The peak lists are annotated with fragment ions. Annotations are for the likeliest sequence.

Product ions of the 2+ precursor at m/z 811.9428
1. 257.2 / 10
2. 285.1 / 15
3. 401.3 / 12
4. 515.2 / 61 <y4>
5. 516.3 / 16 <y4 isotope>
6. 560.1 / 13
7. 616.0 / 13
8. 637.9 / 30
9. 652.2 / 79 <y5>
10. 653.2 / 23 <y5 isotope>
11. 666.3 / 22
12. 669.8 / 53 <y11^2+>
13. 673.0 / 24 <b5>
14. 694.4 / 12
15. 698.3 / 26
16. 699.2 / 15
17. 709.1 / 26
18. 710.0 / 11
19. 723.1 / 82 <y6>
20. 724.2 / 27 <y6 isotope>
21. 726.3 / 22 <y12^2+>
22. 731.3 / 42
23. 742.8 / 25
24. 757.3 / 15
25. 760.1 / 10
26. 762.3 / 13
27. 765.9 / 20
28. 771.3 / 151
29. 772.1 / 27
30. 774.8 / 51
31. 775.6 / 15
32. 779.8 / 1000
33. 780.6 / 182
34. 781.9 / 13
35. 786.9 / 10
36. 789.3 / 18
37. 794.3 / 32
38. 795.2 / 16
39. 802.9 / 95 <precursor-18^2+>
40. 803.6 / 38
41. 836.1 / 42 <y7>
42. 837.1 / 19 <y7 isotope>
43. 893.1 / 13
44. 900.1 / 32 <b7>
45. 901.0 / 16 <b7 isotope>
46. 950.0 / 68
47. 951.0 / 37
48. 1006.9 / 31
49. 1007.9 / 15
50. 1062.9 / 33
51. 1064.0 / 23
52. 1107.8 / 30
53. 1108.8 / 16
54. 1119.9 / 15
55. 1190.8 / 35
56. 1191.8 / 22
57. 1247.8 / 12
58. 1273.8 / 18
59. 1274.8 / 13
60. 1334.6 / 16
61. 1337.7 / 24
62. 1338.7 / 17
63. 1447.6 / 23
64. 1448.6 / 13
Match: [Carbamidomethyl]-NLM[Oxidation]QLNLAHNILR (prob. 0.85)
PTMs: carbamidomethylation on the N-terminus and oxidation on M3; Chemical formula: C69H119N23O20S; Bond coverage: 7 of 12; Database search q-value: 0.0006; Source protein: Prolargin (PRELP, P51888); Neutral mass: 1621.871 Da; Order taken from the database: M3-L5, N10-R13

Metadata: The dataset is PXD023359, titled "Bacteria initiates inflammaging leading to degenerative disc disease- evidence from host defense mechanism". The material is from Homo sapiens. Proteolysis was carried out with trypsin. Fragmentation by CID; spectra measured on LTQ Orbitrap Velos. Fragments were measured at unit resolution, so match them within 0.5 m/z.